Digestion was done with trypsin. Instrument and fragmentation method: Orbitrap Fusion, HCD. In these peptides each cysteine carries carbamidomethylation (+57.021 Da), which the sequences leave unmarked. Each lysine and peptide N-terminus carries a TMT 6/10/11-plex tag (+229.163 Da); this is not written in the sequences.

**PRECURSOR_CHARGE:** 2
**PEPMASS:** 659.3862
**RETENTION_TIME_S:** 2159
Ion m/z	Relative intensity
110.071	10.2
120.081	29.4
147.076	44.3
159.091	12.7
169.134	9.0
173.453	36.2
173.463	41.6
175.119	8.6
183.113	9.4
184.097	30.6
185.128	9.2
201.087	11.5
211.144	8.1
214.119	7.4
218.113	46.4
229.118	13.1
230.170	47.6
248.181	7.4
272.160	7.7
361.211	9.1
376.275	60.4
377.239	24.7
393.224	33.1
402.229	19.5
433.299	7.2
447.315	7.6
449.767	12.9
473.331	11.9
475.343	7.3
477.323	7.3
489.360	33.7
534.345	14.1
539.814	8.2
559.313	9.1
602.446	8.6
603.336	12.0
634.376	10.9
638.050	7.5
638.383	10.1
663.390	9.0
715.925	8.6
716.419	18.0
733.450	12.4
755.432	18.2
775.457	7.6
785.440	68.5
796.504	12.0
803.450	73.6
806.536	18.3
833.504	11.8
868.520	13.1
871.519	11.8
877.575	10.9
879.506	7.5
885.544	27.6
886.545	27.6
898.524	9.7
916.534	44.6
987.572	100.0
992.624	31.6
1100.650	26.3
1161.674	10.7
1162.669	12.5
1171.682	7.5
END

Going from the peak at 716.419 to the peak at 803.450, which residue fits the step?
The residue mass of serine (S) is 87.032, which matches the gap of 87.031.

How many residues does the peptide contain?
Residues: 10.

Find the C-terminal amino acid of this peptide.
Q (glutamine).

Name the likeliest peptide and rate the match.
FPELSLALAQ
Estimated probability: 99%

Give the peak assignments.
147.076 is y1, 218.113 is y2, 377.239 is b1, 603.336 is b3, 716.419 is b4, 803.450 is b5, 916.534 is b6, 987.572 is b7, 1100.650 is b8, 1171.682 is b9, 201.087 is y2-17, 785.440 is b5-18, 898.524 is b6-18, 775.457 is a5, 185.128 is internal LA, 272.160 is internal SLA, 120.081 is immonium F, 230.170 is cleaved tag

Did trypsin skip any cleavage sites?
No site was missed.